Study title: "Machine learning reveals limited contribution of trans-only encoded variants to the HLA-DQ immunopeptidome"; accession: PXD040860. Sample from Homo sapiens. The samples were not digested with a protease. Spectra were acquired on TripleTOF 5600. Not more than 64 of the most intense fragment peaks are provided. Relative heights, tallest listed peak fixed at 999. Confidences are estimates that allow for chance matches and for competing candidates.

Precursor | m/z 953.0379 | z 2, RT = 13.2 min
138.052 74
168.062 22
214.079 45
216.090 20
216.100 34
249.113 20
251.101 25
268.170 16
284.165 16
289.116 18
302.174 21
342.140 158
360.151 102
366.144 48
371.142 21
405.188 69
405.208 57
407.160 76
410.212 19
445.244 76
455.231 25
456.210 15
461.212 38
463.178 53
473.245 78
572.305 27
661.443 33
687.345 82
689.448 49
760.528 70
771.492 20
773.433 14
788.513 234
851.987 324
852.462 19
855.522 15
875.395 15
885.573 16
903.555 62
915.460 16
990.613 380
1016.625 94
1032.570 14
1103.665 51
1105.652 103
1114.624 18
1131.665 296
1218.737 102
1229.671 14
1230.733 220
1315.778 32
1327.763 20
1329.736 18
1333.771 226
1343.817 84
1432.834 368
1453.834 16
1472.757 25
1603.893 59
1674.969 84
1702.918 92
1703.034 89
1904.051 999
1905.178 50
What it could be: {"SGSQIVDIDKRKYLVPS": "99%"}
Molecular formula: C84H141N23O27
Monoisotopic mass: 1904.0367 Da
Backbone bonds with an ion: 9 of 16
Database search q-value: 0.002
Organism: Homo sapiens
Measured neutral mass: 1904.061 Da
Fragment assignments: 214.079 [b3-H2O]; 216.100 [SQ internal]; 284.165 [y3-H2O]; 302.174 [y3]; 342.140 [b4-H2O]; 360.151 [b4]; 445.244 [a5]; 455.231 [b5-H2O]; 456.210 [b5-NH3]; 473.245 [b5]; 572.305 [b6]; 687.345 [b7]; 773.433 [y13(2+)]; 851.987 [b15(2+)]; 915.460 [b9]; 990.613 [y8]; 1105.652 [y9]; 1218.737 [y10]; 1315.778 [y11-H2O]; 1327.763 [b12]; 1333.771 [y11]; 1432.834 [y12]; 1472.757 [b13-H2O]; 1603.893 [b14]; 1674.969 [a15]; 1702.918 [b15]